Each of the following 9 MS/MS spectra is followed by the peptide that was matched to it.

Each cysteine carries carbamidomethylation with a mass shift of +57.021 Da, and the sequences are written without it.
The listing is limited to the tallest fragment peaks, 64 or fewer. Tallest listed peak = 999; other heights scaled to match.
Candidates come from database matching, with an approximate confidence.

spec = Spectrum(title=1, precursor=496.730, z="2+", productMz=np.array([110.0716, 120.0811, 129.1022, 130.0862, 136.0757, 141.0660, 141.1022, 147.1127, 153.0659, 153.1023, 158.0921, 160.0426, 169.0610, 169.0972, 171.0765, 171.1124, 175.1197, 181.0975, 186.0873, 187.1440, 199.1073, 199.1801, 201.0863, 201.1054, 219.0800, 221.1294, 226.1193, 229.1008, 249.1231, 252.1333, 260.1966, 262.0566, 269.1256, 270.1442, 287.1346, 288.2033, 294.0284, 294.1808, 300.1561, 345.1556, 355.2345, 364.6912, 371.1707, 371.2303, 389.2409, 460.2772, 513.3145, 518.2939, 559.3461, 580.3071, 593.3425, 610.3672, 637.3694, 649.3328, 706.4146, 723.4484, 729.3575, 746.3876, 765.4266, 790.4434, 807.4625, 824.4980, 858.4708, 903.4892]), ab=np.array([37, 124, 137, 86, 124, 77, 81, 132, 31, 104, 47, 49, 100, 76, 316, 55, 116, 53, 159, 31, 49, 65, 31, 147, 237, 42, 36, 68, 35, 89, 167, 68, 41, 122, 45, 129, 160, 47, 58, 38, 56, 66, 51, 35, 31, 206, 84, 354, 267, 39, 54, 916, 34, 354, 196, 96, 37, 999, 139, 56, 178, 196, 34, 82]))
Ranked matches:
* DMPMTELR: very high
Matched intensity: 29%; Neutral mass: 991.445 Da
Interpreted peaks: 158.0921 (y1-NH3), 175.1197 (y1), 219.0800 (a2), 288.2033 (y2), 364.6912 (y6-H2O++), 518.2939 (y4), 649.3328 (y5), 729.3575 (y6-NH3), 746.3876 (y6)

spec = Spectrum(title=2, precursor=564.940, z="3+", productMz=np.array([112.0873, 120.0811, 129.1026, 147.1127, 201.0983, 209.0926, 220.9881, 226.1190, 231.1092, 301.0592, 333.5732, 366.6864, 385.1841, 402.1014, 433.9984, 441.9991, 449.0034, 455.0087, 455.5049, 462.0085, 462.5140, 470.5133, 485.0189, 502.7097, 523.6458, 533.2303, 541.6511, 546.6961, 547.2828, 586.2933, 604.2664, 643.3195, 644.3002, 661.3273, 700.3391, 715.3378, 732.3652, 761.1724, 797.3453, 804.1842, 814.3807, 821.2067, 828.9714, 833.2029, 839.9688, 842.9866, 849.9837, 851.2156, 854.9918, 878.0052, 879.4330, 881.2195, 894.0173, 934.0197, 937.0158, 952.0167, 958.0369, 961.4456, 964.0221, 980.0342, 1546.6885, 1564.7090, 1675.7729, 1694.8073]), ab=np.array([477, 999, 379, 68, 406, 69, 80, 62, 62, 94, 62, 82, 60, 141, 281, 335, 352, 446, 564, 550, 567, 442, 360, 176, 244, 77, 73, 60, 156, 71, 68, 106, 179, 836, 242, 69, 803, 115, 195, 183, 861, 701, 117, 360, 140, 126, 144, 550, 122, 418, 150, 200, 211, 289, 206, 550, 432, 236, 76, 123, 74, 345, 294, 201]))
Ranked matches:
* KGGQQSGGNFANDREK: very high
Matched intensity: 36%; Neutral mass: 1691.798 Da
Interpreted peaks: 112.0873 (immonium R-NH3), 120.0811 (immonium F), 129.1026 (y1-H2O), 147.1127 (y1), 226.1190 (b3-NH3), 366.6864 (y6++), 547.2828 (y4), 586.2933 (b6), 643.3195 (b7), 644.3002 (y5-NH3), 661.3273 (y5), 700.3391 (b8), 715.3378 (y6-NH3), 732.3652 (y6), 797.3453 (b9-NH3), 814.3807 (b9), 879.4330 (y7), 961.4456 (b10), 1546.6885 (b15), 1564.7090 (y15)

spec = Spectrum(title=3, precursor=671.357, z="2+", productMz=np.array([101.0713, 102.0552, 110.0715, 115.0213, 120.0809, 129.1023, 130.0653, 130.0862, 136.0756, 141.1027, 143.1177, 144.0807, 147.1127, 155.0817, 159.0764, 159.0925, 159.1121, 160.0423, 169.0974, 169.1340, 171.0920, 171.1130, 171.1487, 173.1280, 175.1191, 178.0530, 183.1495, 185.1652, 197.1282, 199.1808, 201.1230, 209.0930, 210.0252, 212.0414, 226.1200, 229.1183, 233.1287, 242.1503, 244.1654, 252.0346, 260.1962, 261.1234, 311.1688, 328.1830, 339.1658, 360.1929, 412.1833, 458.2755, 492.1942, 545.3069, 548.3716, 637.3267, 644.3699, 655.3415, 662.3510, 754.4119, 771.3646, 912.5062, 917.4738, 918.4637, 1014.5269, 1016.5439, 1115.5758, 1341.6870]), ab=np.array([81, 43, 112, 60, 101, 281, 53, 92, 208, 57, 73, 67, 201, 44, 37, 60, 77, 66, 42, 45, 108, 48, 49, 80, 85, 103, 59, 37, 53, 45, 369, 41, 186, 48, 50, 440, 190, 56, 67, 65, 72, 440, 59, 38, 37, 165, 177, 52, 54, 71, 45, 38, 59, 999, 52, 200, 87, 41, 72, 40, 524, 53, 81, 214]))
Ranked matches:
* DLVPYVPGEQPK: very high
Matched intensity: 64%; Neutral mass: 1340.699 Da
Interpreted peaks: 101.0713 (immonium Q), 102.0552 (immonium E), 129.1023 (y1-H2O), 130.0862 (y1-NH3), 136.0756 (immonium Y), 147.1127 (y1), 155.0817 (int PG), 169.1340 (int VP-CO), 197.1282 (int VP), 201.1230 (a2), 226.1200 (int QP), 229.1183 (b2), 233.1287 (int PY-CO), 244.1654 (y2), 261.1234 (int PY), 328.1830 (b3), 360.1929 (int VPY), 412.1833 (int PGEQ), 637.3267 (y6-H2O), 655.3415 (y6), 662.3510 (parent-H2O++), 754.4119 (y7), 917.4738 (y8), 1014.5269 (y9)

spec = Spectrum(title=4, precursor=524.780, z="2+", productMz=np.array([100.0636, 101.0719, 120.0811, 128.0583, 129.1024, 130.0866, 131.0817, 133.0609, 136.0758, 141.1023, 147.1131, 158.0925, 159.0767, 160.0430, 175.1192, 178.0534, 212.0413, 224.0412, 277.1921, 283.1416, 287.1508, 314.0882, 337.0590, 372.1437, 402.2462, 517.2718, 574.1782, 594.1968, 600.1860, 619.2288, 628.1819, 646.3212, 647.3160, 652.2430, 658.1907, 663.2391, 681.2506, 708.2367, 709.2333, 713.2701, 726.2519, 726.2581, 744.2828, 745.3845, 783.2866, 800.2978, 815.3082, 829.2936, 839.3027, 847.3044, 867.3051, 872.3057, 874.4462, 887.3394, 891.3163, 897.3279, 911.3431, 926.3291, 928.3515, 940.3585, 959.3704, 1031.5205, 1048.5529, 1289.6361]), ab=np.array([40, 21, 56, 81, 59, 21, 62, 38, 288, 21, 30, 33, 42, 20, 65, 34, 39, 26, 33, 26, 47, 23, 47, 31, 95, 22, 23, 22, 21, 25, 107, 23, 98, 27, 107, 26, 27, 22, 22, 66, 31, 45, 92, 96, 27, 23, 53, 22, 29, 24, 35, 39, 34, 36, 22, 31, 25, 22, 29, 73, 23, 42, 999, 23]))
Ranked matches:
* FRVEDVAGR: very high
Matched intensity: 41%; Neutral mass: 1047.545 Da
Interpreted peaks: 120.0811 (immonium F), 158.0925 (y1-NH3), 175.1192 (y1), 287.1508 (b2-NH3), 402.2462 (y4), 517.2718 (y5), 646.3212 (y6), 647.3160 (b5), 745.3845 (y7), 874.4462 (b8), 1048.5529 (parent)

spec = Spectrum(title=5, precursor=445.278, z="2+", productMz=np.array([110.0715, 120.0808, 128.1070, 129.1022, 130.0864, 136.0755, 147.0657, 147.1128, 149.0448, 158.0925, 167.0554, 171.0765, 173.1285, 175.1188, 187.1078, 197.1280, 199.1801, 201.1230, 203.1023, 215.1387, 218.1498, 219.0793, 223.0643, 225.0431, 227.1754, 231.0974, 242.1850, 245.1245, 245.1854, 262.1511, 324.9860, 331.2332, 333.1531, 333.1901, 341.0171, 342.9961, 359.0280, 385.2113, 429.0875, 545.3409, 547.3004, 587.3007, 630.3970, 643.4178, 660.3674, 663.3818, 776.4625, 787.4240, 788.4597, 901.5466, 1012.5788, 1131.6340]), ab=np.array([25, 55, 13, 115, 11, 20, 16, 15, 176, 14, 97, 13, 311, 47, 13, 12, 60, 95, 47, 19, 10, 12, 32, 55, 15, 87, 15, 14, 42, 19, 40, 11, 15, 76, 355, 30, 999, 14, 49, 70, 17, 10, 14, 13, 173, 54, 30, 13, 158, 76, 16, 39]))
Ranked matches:
* LLNAFLAK: high
Matched intensity: 13%; Neutral mass: 888.541 Da
Interpreted peaks: 120.0808 (immonium F), 129.1022 (y1-H2O), 130.0864 (y1-NH3), 147.1128 (y1), 199.1801 (a2), 201.1230 (y2-NH3), 218.1498 (y2), 227.1754 (b2), 331.2332 (y3), 663.3818 (y6), 776.4625 (y7)

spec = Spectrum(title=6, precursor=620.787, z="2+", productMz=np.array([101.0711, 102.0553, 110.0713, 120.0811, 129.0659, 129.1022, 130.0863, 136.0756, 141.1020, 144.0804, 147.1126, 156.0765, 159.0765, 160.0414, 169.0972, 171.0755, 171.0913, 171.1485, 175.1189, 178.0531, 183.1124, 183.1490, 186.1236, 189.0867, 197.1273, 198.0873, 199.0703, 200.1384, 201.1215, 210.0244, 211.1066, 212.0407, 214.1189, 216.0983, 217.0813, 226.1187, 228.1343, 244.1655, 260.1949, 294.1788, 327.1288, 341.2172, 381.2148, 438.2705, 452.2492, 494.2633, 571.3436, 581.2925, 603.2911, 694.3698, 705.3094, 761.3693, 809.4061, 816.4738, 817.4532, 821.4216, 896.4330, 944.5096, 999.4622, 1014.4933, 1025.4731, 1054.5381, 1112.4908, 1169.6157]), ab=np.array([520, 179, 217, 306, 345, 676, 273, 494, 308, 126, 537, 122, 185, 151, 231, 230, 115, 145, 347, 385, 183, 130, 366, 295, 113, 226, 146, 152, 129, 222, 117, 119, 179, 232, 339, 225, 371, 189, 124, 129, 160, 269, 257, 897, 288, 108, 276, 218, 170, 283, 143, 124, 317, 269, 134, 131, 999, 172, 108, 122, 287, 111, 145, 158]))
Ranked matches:
* GASESDLEASFK: very high
Matched intensity: 40%; Neutral mass: 1239.559 Da
Interpreted peaks: 101.0711 (a2), 102.0553 (immonium E), 120.0811 (immonium F), 129.0659 (b2), 129.1022 (y1-H2O), 130.0863 (y1-NH3), 147.1126 (y1), 198.0873 (b3-H2O), 216.0983 (b3), 294.1788 (y2), 327.1288 (b4-H2O), 381.2148 (y3), 452.2492 (y4), 581.2925 (y5), 694.3698 (y6), 809.4061 (y7), 896.4330 (y8), 1025.4731 (y9), 1112.4908 (y10)

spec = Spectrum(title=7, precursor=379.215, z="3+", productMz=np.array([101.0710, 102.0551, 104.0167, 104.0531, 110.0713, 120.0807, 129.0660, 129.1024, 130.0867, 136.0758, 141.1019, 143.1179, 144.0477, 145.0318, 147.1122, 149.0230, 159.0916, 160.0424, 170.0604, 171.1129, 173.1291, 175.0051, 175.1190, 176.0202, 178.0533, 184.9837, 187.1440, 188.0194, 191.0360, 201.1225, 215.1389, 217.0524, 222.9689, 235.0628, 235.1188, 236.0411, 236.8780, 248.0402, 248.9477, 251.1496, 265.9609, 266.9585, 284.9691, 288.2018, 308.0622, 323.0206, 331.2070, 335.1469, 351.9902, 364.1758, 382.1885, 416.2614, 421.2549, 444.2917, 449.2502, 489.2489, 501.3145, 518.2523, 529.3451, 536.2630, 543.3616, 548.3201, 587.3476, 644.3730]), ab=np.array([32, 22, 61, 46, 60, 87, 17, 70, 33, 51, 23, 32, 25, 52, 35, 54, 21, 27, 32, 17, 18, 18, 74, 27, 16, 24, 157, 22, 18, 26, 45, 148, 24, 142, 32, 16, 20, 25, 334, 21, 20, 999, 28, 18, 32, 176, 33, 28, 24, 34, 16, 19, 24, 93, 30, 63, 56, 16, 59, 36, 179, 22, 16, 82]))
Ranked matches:
* VPTLHVPMNK: high
Matched intensity: 8%; Neutral mass: 1134.623 Da
Interpreted peaks: 104.0531 (immonium M), 110.0713 (immonium H), 129.1024 (y1-H2O), 130.0867 (y1-NH3), 147.1122 (y1), 489.2489 (y4), 548.3201 (b5)

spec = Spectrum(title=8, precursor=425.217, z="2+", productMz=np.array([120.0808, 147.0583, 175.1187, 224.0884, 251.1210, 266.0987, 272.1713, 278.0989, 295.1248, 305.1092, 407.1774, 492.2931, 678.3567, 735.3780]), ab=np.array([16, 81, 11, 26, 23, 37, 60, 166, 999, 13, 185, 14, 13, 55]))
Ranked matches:
* MFALDPR: high
Matched intensity: 6%; Neutral mass: 848.419 Da
Interpreted peaks: 120.0808 (immonium F), 175.1187 (y1), 251.1210 (a2), 272.1713 (y2)

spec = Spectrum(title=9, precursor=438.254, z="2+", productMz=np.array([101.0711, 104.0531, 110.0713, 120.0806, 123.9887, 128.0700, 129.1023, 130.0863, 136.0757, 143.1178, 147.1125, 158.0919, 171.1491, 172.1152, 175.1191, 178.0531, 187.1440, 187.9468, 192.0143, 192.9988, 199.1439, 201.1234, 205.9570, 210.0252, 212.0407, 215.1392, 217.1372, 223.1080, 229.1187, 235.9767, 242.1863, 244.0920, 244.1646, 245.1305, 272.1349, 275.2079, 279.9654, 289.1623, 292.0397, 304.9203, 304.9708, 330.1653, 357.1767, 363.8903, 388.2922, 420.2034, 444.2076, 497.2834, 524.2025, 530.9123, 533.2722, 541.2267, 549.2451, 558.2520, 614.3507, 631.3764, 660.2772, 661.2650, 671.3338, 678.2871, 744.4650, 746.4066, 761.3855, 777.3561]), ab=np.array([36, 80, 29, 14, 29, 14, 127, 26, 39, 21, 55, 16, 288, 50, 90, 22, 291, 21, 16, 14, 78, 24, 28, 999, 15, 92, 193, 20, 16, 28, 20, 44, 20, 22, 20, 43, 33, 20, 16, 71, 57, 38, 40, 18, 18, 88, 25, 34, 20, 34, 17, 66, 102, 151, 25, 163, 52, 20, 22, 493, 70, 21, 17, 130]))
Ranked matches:
* MINEIKK: high
Matched intensity: 17%; Neutral mass: 874.493 Da
Interpreted peaks: 104.0531 (immonium M), 129.1023 (y1-H2O), 130.0863 (y1-NH3), 147.1125 (y1), 217.1372 (a2), 245.1305 (b2), 275.2079 (y2), 388.2922 (y3), 614.3507 (y5-NH3), 631.3764 (y5), 744.4650 (y6)

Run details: Proteins were proteolysed with trypsin. The software merged each recognised isotope cluster into one peak at charge 1.